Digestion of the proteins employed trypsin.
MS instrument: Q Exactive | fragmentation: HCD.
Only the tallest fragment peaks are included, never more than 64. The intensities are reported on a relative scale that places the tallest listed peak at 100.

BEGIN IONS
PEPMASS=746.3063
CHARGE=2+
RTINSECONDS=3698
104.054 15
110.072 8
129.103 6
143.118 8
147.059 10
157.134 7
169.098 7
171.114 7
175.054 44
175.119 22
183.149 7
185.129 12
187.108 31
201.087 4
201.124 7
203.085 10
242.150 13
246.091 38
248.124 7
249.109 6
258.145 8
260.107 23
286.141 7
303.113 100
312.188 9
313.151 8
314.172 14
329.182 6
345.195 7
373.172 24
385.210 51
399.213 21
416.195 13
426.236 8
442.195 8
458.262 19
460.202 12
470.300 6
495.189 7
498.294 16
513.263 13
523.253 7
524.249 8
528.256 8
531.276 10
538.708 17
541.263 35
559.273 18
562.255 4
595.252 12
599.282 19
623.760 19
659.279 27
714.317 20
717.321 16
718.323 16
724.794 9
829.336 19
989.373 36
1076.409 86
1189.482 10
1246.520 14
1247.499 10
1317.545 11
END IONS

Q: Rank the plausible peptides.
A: (carb)-MAGLSC(cam)DDAESHR
Probability: 0.90

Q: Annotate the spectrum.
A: y1 = 175.119, y3 = 399.213, y4 = 528.256, y5 = 599.282, y6 = 714.317, y7 = 829.336, y8 = 989.373, y8(2+) = 495.189, y9 = 1076.409, y9(2+) = 538.708, y10 = 1189.482, y10(2+) = 595.252, y11 = 1246.520, y11(2+) = 623.760, y12 = 1317.545, y12(2+) = 659.279, b1 = 175.054, b2 = 246.091, b3 = 303.113, b4 = 416.195, a1 = 147.059, int. GL-CO = 143.118, int. GL = 171.114, int. AE = 201.087, int. LS = 201.124, int. AGL = 242.150, int. GLS = 258.145, int. AGLS = 329.182, imm(M) = 104.054, imm(H) = 110.072

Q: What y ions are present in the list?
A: y1, y3, y4, y5, y6, y7, y8, y9, y10, y11 and y12.

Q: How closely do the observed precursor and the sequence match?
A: Theory gives m/z 746.3012; the error is then +6.8 ppm.

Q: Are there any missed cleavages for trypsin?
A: None were missed.

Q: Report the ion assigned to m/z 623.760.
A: You are looking at y11(2+) at m/z 623.760, which corresponds to the last 11 residues (GLSCDDAESHR), charge 2+.